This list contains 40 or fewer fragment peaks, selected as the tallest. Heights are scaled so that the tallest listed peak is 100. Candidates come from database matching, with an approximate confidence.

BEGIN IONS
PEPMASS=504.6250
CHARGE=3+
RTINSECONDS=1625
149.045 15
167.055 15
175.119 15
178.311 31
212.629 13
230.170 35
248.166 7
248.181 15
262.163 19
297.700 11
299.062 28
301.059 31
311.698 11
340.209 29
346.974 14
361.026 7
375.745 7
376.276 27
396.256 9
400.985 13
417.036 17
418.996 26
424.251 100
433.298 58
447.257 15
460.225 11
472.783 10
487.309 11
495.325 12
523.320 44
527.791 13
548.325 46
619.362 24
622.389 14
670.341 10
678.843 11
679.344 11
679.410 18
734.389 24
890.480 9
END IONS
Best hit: [TMT6plex]-GHVVGVDAN[Deamidated]GK[TMT6plex]
Assignment confidence: high
Precursor error: +1.5 ppm
Share of listed intensity explained: 61%
Bonds covered: 9 of 10
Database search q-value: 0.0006
Measured neutral mass: 1510.853 Da
Order not fixed by the main ion series: G1-H2
Labelled peaks:
376.276  y1
433.298  y2
548.325  y3
619.362  y4
734.389  y5
890.480  y7
424.251  b2
212.629  b2²⁺
523.320  b3
262.163  b3²⁺
622.389  b4
311.698  b4²⁺
679.410  b5
340.209  b5²⁺
447.257  b7²⁺
396.256  a2
495.325  a3
230.170  tag ion

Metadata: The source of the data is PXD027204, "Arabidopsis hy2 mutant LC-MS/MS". Sample origin: Arabidopsis thaliana. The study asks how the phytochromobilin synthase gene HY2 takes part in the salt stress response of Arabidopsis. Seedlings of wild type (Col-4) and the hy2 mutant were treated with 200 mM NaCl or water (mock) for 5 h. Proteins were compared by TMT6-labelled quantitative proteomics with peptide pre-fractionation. Sample details: strain: Col-4; material: seedlings; genotype: wild type; medium: half-strength Murashige and Skoog, 1% sucrose, agar; fraction: 5. Protein cleavage by trypsin. Acquired on Orbitrap Fusion Lumos with HCD.